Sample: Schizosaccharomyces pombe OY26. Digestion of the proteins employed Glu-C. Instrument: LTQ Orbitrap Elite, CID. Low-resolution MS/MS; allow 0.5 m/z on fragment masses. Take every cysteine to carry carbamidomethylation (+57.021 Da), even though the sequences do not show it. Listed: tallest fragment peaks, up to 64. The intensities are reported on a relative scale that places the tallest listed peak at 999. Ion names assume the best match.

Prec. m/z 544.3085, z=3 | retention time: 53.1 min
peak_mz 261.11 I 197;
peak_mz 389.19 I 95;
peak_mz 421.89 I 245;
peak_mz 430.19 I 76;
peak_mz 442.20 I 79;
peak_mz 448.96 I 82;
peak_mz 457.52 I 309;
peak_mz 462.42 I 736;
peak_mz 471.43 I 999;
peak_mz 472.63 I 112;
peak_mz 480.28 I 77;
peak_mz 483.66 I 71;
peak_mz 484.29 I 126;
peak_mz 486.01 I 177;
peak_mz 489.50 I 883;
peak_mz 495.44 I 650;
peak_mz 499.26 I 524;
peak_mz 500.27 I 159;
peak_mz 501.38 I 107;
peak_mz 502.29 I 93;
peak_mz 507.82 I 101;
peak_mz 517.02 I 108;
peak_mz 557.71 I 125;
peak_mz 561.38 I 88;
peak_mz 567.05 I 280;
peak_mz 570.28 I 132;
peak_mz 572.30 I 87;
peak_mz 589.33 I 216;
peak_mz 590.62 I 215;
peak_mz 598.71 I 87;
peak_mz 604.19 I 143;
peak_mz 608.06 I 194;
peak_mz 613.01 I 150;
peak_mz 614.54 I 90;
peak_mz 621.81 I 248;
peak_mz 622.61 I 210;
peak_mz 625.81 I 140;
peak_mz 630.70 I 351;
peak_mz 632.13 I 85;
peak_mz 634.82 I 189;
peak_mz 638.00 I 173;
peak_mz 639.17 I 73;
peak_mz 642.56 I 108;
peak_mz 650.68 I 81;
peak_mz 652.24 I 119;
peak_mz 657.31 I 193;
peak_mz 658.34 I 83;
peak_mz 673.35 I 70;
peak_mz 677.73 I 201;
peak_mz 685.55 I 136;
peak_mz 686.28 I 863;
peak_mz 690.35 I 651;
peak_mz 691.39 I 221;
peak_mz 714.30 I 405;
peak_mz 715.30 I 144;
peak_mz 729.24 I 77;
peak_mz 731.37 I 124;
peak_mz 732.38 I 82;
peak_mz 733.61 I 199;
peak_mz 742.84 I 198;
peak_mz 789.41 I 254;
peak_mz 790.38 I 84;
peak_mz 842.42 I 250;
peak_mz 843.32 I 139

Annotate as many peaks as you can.
- 261.11: y2 +LE
- 389.19: y3 +K
- 502.29: y4 +L
- 589.33: y5 +S
- 690.35: y6 +T
- 789.41: y7 +V
- 567.05: y11^2+
- 499.26: b4
- 570.28: b5 +A
- 657.31: b6 +S
- 714.30: b7 +G
- 842.42: b8 +K
- 421.89: b8^2+
- 471.43: b9^2+ +V
- 621.81: b12^2+ +TSL
- 686.28: b13^2+ +K
- 495.44: b14^3+ +L
- 484.29: y4-H2O
- 572.30: y5-NH3
- 673.35: y6-NH3
- 462.42: b9-H2O^2+
- 500.27: b4 13C
- 658.34: b6 13C
- 691.39: y6 13C
- 715.30: b7 13C
- 790.38: y7 13C
- 843.32: b8 13C

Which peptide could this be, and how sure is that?
INRDASGKVTSLKLE [0.99]

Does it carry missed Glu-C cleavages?
There are none.